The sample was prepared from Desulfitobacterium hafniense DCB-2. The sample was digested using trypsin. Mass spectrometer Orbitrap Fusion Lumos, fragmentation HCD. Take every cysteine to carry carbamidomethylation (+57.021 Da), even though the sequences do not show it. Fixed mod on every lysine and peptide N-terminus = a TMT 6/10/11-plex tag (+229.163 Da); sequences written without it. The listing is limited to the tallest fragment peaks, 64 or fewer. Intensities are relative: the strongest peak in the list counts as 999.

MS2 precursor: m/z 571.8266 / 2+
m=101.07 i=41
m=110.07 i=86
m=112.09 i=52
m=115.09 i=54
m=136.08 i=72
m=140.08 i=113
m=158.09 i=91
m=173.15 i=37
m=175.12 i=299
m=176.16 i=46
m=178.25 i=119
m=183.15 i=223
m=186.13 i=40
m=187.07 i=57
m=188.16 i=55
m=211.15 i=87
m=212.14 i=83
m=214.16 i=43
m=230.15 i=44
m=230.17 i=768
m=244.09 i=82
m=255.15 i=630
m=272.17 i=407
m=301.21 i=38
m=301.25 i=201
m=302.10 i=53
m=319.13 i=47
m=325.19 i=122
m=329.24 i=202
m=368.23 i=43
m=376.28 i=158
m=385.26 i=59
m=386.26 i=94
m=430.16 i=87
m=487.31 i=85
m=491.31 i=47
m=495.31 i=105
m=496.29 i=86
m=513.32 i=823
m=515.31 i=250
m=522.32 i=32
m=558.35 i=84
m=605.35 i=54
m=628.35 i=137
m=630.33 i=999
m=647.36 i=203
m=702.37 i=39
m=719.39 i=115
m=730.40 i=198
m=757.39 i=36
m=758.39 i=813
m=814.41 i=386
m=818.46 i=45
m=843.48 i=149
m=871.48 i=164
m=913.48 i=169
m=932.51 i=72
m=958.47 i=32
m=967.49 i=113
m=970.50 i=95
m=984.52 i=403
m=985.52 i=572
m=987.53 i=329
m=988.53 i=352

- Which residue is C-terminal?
  R, arginine.

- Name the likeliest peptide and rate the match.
  #1 VGEDQIPR (99%)

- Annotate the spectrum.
  630.33: b4
513.32: y4
758.39: b5
230.17: intact tag
255.15: y2-NH3
272.17: y2
814.41: y7
175.12: y1
515.31: b3
183.15: int(IP-CO)
329.24: b1
301.25: a1
730.40: a5
871.48: b6
843.48: a6
628.35: y5
495.31: y4-H2O
386.26: b2
158.09: y1-NH3
211.15: int(IP)
430.16: int(GEDQ)
496.29: y4-NH3
487.31: a3
244.09: int(DQ)
385.26: y3
187.07: int(GE)
302.10: int(GED)
112.09: imm R-NH3
368.23: y3-NH3
101.07: imm Q
757.39: y6

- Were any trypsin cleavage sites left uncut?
  Zero missed sites.

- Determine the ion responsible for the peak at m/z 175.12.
  At m/z 175.12: y1, corresponding to the last residue (R), charge 1+.

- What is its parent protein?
  1,4-dihydroxy-2-naphthoyl-CoA synthase (menB, B8FTZ0), residues 92 to 99.

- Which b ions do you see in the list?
  b1, b2, b3, b4, b5 and b6.